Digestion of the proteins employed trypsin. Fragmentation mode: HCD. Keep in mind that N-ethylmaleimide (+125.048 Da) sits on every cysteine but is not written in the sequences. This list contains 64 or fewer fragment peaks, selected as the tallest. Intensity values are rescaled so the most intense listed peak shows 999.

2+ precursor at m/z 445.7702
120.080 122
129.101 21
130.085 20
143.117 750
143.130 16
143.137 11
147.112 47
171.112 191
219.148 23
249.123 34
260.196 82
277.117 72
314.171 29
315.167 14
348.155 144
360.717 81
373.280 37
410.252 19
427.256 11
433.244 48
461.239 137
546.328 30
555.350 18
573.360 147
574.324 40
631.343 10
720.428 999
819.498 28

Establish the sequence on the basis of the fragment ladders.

The precursor is at m/z 445.7702, its charge is 2+, and its neutral mass is 889.526 Da.

y series, read from the C-terminus, beginning at water plus a proton (19.018):
y1 147.112: +128.094 = K
y2 260.196: +113.084 = L/I
y3 373.280: +113.084 = L/I
y5 573.360: +200.080 = a gap that may be A + E (this step gives no order)
y6 720.428: +147.068 = F
y7 819.498: +99.070 = V
From the last y ion up to MH+: 71.04 = A

b ions: N-terminus first, starting mass one proton (1.007):
b2 171.112: +170.105 = a gap that may be A + V, or G + L/I (this step gives no order)
b? 631.343: +460.231 = an open gap
Difference between MH+ less water and the last b ion: 241.18 = a gap that may be K + L/I (this step gives no order)

These singly charged ions give only part of the sequence: AVF{200.080}LLK. L is written for L/I.

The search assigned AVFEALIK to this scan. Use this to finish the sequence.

200.080 = EA (calculated 200.080)
The whole peptide comes to 889.527 Da, against 889.526 measured.

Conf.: near certain
Annotation: 120.080 F immonium | 129.101 y1-18 | 130.085 y1-17 | 143.117 a2 | 147.112 y1 | 171.112 b2 | 249.123 internal-FE-28 | 260.196 y2 | 277.117 internal-FE | 314.171 internal-EAL | 348.155 internal-FEA | 360.717 y6^2 | 373.280 y3 | 410.252 y7^2 | 427.256 internal-EALI | 461.239 internal-FEAL | 555.350 y5-18 | 573.360 y5 | 631.343 b6 | 720.428 y6 | 819.498 y7